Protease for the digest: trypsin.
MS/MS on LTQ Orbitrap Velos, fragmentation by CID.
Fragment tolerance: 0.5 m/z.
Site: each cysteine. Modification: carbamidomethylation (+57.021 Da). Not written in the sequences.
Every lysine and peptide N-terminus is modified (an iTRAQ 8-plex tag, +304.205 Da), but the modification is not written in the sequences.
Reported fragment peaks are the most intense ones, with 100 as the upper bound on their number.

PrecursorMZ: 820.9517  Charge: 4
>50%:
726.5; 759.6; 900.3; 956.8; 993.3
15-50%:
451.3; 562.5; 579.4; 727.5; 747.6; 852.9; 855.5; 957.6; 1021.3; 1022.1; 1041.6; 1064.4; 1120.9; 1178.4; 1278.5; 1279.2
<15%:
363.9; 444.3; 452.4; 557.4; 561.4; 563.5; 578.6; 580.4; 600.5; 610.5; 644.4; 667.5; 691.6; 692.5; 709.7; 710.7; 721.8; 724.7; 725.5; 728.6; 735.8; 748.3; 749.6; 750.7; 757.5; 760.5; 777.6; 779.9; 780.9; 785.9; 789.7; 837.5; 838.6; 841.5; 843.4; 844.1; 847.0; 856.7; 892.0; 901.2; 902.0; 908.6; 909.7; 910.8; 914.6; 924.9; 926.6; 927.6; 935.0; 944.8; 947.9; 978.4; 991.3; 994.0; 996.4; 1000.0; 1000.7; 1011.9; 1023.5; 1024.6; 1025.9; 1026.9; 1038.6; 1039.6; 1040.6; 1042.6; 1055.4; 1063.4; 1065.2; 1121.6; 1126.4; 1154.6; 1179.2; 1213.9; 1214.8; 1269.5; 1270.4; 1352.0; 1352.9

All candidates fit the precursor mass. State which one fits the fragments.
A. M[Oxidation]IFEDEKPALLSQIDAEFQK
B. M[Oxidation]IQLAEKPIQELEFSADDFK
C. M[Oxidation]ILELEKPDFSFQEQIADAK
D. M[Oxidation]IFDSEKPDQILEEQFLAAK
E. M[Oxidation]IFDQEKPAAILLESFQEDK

Candidate A: M[Oxidation]IFEDEKPALLSQIDAEFQK. Ion types: b and y; matched: 20 for A, 2 for B, 4 for C, 10 for D and 6 for E.

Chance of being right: 0.99
What each peak is: {"y1": 451.3, "y2-H2O": 561.4, "y2-NH3": 562.5, "y2-NH3 isotope": 563.5, "y2": 579.4, "y2 isotope": 580.4, "y3": 726.5, "y3 isotope": 727.5, "b7 2+": 759.6, "y4-H2O": 837.5, "b4": 841.5, "b9 2+": 843.4, "y4": 855.5, "y4 isotope": 856.7, "b10 2+": 900.3, "y5": 926.6, "y5 isotope": 927.6, "b11 2+": 956.8, "y6": 1041.6, "y6 isotope": 1042.6, "b13-H2O 2+": 1055.4, "b13 2+": 1064.4, "b14 2+": 1120.9, "b15 2+": 1178.4, "b16 2+": 1213.9, "b17 2+": 1278.5}